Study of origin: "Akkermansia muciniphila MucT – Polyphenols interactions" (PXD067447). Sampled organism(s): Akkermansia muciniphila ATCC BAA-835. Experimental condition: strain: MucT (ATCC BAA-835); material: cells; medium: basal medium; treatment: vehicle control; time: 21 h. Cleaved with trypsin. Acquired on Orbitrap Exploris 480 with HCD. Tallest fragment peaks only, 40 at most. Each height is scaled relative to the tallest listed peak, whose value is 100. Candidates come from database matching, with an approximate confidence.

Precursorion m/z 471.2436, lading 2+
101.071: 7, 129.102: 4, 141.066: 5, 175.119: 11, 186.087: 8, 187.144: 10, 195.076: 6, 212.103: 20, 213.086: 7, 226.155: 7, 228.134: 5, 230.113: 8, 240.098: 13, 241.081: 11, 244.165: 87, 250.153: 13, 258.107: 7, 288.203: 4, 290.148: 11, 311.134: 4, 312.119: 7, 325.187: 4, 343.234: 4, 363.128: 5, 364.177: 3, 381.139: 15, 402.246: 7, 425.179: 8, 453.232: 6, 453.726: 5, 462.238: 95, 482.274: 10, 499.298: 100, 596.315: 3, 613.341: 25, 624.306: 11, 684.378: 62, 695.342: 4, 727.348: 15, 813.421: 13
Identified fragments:
ion	m/z
a1	101.071
y1	175.119
internal-AN	186.087
internal-NP	212.103
internal-NL	228.134
a2	230.113
b2-H2O	240.098
b2-NH3	241.081
y4++	250.153
b2	258.107
y2	288.203
b3-H2O	311.134
b3-NH3	312.119
internal-PNL	325.187
y3	402.246
b4-H2O	425.179
precursor-H2O++	462.238
y4-NH3	482.274
y4	499.298
y5-NH3	596.315
y5	613.341
y6	684.378
y7	813.421
What it could be:
* QEANPNLR	secure
Chemical formula: C38H64N14O14; Precursor error: +0.0 ppm; Backbone bonds with an ion: 7 of 7; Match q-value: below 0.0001; Order not shown by the fragments: none